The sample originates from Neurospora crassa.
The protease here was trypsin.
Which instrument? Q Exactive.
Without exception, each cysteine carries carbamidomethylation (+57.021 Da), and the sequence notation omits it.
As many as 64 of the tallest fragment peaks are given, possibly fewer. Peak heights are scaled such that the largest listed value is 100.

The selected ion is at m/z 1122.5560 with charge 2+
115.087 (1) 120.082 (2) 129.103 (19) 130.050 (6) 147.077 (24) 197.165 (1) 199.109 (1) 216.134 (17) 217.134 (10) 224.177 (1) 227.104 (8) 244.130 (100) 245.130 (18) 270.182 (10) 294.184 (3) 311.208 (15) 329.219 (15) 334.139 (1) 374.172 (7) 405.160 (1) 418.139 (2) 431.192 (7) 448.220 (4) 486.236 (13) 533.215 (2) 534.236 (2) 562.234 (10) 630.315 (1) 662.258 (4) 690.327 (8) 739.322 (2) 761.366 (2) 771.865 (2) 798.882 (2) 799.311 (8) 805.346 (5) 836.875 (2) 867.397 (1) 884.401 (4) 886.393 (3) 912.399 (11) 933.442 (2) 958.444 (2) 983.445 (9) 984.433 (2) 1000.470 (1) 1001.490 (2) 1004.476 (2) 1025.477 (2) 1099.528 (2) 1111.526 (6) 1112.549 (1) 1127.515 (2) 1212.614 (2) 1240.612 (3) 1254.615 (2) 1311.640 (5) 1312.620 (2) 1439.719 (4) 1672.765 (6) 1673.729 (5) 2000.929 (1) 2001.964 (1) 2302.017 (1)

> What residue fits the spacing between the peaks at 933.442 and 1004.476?
A gap of 71.034 fits alanine (A), residue mass 71.037.

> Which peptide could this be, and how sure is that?
SKLPFCQEHLAKPFEGMPQ
Probability correct: 99%

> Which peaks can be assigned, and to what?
{"120.082": "Imm-F", "130.050": "y1-NH3", "147.077": "y1", "199.109": "b2-NH3", "216.134": "b2", "227.104": "y2-NH3", "244.130": "y2", "311.208": "b3-H2O", "329.219": "b3", "334.139": "int. FEG", "418.139": "int. CQE", "431.192": "int. PFEG", "533.215": "int. PFCQ", "662.258": "int. PFCQE", "799.311": "int. PFCQEH", "805.346": "y7", "933.442": "y8", "958.444": "y16 2+", "1004.476": "y9", "1099.528": "a9", "1127.515": "b9", "1212.614": "a10", "1240.612": "b10", "1254.615": "y11", "1311.640": "b11", "1439.719": "b12", "2000.929": "b17"}

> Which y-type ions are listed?
y1, y2, y7, y8, y9, y11 and y16.